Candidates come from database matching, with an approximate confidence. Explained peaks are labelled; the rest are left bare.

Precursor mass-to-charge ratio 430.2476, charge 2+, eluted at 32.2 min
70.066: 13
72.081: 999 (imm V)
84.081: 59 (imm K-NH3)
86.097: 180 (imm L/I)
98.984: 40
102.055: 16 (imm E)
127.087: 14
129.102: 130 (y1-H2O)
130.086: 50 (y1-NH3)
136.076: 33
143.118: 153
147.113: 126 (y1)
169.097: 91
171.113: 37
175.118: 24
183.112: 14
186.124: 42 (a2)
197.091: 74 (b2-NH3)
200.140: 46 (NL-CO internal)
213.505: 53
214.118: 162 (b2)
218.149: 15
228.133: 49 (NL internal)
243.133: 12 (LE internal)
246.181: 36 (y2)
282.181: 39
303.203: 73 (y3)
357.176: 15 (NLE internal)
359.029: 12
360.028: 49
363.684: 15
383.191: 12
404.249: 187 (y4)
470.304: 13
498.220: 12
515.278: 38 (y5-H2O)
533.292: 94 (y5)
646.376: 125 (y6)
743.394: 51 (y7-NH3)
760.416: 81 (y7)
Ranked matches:
1. VNLETGVK | confident
Mods: none
Chemical formula: C37H66N10O13
Monoisotopic mass: 858.4811 Da
Bonds covered: 7 of 7
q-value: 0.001

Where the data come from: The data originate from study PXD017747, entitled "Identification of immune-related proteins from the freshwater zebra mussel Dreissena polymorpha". Species sampled: Dreissena polymorpha. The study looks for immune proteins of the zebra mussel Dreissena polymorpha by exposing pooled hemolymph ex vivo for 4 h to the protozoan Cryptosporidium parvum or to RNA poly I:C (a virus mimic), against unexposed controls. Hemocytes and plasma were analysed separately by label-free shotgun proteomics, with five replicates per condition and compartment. Enzyme used for proteolysis: trypsin. What were the spectra measured on? Q Exactive HF.